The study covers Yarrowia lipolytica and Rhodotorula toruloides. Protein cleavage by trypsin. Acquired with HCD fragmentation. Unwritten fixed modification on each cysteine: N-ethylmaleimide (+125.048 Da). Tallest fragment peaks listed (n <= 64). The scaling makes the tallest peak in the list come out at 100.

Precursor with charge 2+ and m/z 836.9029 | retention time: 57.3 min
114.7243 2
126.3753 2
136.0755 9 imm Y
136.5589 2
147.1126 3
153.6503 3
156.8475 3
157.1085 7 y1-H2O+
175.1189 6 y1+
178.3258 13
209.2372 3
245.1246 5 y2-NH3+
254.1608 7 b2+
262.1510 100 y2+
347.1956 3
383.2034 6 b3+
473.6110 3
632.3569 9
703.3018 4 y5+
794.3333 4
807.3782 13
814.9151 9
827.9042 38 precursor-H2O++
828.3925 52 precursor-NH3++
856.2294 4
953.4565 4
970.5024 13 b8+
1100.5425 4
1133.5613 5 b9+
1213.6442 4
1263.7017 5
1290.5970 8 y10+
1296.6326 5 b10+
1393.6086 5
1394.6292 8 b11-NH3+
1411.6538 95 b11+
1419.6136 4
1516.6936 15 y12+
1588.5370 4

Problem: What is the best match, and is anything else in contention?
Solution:
  RPEITMLEYYDSR - 0.99

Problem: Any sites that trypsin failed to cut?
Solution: No.